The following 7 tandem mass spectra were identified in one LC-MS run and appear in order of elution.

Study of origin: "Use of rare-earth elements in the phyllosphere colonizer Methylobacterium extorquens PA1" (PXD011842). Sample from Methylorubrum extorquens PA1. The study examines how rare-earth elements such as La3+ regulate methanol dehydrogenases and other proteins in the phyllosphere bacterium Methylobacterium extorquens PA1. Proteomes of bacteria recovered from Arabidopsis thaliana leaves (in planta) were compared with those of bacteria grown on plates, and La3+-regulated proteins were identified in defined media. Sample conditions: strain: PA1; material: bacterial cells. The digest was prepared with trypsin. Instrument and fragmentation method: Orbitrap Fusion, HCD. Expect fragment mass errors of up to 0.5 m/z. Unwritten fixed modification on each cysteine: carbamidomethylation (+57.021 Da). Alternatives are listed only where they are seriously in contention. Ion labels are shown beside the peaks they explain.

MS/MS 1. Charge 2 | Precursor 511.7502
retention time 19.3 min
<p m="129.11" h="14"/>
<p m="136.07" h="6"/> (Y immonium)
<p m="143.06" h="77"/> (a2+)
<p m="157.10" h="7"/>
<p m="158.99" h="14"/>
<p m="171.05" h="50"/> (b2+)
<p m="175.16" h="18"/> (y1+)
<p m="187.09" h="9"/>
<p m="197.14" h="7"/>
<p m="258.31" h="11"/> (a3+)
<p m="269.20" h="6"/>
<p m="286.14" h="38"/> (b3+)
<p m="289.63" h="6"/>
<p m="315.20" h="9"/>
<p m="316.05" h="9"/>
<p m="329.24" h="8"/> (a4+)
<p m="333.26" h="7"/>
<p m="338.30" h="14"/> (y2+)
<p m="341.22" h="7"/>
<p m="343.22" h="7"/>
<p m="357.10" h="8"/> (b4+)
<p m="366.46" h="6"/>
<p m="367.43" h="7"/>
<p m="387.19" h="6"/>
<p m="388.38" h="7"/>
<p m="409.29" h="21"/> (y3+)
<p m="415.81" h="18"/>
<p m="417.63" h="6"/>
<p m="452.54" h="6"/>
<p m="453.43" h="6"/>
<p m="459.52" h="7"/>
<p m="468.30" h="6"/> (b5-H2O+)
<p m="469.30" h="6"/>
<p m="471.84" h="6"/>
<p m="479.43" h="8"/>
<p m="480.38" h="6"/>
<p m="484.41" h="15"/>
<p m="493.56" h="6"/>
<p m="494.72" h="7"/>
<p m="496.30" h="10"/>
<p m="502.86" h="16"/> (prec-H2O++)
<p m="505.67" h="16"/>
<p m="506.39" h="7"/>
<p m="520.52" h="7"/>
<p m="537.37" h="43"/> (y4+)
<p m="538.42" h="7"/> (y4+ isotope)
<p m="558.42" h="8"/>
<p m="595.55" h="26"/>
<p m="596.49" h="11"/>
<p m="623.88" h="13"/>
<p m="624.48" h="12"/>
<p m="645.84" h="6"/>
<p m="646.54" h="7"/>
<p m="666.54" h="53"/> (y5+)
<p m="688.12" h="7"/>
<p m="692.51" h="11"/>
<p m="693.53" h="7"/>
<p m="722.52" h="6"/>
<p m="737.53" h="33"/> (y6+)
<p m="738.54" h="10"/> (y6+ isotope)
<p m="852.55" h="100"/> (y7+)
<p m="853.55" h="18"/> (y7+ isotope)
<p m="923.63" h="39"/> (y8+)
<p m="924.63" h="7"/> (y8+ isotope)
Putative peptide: VADAEQAYR
Match probability: 99%
Alternatives: none close
Precursor mass error: +2.9 ppm | Matched intensity: 60% | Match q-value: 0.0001 | Order not fixed by the main ion series: none

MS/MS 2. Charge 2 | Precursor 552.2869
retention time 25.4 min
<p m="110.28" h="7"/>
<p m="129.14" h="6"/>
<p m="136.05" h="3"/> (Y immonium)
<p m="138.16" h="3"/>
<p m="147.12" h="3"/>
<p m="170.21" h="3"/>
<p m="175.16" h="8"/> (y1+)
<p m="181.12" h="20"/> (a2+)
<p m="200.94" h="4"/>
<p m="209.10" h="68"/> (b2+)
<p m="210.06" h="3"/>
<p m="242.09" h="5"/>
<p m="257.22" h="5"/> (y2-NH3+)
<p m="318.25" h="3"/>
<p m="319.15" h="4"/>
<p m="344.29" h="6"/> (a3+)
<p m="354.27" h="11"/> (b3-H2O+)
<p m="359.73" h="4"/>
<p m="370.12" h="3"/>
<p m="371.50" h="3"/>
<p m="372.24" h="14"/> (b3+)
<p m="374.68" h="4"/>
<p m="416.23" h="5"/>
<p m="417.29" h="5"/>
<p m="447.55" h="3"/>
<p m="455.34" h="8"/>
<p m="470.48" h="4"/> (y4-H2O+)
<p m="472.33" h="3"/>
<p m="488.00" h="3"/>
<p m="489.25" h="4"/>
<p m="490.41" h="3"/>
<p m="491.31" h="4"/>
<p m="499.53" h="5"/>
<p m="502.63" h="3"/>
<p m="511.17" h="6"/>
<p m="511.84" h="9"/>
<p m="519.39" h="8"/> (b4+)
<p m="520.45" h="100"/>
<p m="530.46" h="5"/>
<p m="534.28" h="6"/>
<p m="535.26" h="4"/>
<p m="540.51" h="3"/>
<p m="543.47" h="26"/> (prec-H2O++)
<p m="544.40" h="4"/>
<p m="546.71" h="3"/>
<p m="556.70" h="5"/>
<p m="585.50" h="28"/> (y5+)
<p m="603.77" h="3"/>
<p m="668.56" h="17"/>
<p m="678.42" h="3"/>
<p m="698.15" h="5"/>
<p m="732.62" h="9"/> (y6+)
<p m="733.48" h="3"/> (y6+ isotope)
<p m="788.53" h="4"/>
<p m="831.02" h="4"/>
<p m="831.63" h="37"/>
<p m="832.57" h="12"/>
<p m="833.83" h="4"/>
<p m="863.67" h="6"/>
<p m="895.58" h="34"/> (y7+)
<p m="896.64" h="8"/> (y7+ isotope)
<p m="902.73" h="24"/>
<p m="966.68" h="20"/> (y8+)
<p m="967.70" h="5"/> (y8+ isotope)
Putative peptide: HAYM(+15.99)PITVR
Match probability: 99%
Alternatives: none close
Precursor mass error: -0.1 ppm | Matched intensity: 44% | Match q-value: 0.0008 | Source protein: Cytochrome c oxidase subunit 2 (Mchl_3587, B7KVJ9) | Order not fixed by the main ion series: P5-V8

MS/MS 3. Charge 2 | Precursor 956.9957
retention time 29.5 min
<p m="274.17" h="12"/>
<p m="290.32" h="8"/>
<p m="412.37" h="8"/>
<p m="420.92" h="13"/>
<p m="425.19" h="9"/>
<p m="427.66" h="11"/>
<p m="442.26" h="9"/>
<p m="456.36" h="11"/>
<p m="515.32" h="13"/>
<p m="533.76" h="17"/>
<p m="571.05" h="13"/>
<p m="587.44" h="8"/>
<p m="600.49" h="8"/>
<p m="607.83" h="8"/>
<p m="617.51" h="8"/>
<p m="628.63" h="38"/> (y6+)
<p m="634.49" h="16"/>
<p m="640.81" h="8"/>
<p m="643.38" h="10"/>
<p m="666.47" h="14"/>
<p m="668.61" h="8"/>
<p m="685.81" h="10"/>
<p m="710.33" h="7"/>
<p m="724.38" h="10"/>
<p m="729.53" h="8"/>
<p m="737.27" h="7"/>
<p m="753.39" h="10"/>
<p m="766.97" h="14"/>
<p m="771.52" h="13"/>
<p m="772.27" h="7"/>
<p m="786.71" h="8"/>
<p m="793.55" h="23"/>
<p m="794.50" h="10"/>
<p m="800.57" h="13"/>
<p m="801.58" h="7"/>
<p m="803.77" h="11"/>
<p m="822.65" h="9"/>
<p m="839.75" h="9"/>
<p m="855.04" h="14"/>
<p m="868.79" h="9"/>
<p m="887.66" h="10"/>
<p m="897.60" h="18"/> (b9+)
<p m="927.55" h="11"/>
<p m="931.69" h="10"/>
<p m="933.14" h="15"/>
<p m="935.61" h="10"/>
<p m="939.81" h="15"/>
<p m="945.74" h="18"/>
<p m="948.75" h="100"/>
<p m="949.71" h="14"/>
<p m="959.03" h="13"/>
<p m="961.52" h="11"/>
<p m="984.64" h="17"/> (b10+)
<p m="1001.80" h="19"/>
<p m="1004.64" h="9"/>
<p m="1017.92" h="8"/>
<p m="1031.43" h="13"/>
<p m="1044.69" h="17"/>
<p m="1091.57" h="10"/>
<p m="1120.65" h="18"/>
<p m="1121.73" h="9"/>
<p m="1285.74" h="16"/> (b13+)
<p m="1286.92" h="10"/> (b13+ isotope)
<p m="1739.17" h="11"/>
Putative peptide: RAAQAAQAESATEAPLTAR
Match probability: 90%
Alternatives: none close
Precursor mass error: +0.3 ppm | Matched intensity: 12% | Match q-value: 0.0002 | Order not fixed by the main ion series: R1-E9, A11-E13, A14-R19

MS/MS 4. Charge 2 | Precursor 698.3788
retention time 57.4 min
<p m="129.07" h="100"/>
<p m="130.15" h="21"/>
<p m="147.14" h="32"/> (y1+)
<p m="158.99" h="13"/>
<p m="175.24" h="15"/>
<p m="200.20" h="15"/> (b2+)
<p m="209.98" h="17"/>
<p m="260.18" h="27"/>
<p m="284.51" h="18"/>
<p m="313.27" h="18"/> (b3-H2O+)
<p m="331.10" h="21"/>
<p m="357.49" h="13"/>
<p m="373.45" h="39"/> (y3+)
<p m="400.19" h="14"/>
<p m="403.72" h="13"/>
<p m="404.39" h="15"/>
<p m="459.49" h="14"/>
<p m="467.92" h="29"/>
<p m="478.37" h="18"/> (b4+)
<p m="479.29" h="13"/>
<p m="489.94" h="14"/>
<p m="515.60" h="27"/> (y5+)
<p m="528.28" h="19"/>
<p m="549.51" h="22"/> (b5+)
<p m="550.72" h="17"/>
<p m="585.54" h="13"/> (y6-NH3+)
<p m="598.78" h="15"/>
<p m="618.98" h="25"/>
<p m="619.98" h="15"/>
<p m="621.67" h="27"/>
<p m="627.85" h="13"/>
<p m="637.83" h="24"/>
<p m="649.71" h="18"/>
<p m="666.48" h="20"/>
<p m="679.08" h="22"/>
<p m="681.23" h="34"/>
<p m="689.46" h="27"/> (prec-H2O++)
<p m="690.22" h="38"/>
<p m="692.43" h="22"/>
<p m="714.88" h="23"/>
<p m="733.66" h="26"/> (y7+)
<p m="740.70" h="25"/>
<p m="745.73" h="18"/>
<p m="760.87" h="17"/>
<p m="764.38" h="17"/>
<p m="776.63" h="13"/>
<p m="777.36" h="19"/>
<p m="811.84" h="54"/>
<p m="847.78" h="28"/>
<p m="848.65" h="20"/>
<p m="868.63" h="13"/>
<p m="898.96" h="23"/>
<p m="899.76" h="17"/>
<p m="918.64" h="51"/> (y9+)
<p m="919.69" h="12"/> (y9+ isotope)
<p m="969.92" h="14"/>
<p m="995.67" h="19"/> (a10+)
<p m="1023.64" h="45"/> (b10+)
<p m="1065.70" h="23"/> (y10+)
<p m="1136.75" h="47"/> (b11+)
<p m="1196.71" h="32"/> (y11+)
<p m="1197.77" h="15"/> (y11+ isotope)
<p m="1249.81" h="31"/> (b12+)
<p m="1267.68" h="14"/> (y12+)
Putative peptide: KAMFANMSAALIK
Match probability: 99%
Alternatives: none close
Precursor mass error: +1.2 ppm | Matched intensity: 35% | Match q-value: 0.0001 | Source protein: Large ribosomal subunit protein bL17 (rplQ, A9W4R4) | Order not fixed by the main ion series: M7-S8

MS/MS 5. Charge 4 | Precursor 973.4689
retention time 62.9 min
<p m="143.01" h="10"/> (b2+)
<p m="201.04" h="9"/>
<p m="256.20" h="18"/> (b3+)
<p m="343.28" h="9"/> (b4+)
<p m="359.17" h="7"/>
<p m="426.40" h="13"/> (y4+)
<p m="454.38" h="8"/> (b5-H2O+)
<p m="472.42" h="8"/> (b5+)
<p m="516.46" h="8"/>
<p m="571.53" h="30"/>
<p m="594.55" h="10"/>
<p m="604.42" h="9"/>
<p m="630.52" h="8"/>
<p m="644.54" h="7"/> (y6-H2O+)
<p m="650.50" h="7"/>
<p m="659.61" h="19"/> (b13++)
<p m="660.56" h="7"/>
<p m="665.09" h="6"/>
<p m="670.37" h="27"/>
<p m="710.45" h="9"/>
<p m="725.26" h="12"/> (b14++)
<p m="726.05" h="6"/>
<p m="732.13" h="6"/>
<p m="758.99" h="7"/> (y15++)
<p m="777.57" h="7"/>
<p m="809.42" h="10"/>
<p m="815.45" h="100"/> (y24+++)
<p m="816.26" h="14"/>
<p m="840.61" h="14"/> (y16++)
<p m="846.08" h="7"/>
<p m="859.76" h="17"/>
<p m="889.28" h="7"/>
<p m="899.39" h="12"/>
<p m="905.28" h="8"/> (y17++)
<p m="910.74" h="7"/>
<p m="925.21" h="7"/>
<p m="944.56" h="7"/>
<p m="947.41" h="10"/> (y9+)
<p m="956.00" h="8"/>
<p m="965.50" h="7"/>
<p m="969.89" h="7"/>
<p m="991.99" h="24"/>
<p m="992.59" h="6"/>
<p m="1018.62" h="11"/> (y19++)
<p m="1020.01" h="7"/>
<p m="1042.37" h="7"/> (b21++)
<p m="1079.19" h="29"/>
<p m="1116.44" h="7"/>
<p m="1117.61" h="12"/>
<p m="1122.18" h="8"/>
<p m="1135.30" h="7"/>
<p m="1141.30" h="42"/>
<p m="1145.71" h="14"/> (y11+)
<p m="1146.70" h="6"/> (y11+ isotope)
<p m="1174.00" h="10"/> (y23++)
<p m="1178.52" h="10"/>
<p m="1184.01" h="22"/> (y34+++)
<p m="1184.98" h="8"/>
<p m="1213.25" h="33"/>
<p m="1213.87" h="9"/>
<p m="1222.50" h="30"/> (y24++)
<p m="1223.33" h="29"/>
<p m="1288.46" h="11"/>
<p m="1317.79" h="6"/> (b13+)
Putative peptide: AALSEGENFGRGQMPGGPVNIEYVSANPTGPMHVGHGR
Match probability: 90%
Alternatives: none close
Precursor mass error: +2.3 ppm | Matched intensity: 41% | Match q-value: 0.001 | Source protein: Arginine--tRNA ligase (argS, A9W7L3) | Order not fixed by the main ion series: G6-Q13, G16-V19, N20-I21, V24-N27, P28-T29, G30-V34, G35-R38

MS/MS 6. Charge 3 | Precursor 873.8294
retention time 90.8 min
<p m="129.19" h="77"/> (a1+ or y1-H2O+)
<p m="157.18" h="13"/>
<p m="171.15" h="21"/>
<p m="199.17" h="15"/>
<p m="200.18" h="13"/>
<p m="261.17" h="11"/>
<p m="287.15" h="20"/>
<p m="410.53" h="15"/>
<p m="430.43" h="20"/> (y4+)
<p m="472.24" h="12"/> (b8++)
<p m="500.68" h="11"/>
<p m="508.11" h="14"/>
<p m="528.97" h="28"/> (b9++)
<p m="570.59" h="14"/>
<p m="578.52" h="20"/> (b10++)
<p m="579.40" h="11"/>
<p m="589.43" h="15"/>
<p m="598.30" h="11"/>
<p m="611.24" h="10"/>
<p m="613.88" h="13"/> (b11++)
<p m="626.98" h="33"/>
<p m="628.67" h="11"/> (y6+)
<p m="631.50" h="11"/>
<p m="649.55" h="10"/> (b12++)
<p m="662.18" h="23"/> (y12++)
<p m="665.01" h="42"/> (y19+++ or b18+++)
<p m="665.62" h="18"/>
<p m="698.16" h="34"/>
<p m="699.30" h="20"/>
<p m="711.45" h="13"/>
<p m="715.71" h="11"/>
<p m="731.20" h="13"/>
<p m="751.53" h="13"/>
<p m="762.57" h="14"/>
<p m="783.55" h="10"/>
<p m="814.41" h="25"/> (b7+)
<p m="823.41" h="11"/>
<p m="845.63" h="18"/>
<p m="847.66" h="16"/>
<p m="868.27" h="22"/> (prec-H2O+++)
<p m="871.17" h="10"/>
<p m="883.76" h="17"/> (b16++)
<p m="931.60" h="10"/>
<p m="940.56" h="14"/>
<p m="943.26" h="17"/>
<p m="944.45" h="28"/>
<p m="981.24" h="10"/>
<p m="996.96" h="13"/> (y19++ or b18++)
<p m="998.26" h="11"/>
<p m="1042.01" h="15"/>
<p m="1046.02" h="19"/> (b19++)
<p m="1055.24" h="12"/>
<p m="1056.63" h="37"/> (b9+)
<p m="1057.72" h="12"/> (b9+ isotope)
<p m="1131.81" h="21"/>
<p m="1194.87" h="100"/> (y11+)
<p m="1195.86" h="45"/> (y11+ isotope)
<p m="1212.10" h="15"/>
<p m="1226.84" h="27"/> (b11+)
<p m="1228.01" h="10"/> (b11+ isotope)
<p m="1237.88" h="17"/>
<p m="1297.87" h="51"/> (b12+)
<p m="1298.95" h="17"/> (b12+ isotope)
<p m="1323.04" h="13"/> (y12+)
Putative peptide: RNDELADEIVAAKPENLLVVAVLK
Match probability: 99%
Alternatives: none close
Precursor mass error: +0.8 ppm | Matched intensity: 52% | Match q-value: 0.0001 | Source protein: Hypoxanthine phosphoribosyltransferase (hpt, A0A2N9AQD2) | Order not fixed by the main ion series: R1-D7, P14-N16, A21-K24

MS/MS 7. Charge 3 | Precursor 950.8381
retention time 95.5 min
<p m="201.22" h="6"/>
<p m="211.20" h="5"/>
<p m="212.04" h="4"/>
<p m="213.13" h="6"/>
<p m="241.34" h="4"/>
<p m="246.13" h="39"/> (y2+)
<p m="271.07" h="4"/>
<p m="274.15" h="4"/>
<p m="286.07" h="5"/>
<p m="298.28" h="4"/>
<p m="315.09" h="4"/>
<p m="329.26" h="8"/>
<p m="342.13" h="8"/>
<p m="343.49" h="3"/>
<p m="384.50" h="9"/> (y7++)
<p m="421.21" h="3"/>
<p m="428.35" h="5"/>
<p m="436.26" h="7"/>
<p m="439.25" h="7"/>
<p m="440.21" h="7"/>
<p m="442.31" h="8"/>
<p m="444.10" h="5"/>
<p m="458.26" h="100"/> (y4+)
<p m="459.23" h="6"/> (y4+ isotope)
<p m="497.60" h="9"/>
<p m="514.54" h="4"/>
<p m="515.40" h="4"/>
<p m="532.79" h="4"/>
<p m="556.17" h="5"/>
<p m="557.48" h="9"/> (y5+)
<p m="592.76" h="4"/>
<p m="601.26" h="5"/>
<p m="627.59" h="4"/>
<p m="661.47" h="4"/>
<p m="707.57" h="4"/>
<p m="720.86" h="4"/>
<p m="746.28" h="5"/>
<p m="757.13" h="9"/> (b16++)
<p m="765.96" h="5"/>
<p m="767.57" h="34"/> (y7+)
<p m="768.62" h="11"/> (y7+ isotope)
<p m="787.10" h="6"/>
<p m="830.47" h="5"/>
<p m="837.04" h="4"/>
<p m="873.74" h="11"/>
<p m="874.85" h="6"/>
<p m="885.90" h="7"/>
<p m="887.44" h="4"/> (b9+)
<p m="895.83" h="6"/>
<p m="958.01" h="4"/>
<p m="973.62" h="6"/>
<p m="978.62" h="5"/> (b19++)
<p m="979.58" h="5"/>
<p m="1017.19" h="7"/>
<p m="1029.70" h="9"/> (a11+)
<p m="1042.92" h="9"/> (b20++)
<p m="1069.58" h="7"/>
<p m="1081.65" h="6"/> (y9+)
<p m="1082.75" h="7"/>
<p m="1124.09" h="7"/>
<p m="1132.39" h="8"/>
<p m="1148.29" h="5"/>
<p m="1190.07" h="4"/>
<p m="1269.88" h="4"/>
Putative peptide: AAKPGMIFAAVSPSLAQEWQPLVPDAR
Match probability: 90%
Alternatives: none close
Precursor mass error: +0.9 ppm | Matched intensity: 47% | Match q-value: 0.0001 | Order not fixed by the main ion series: A1-A9, A10-A16, Q17-E18, P21-L22, P24-D25, A26-R27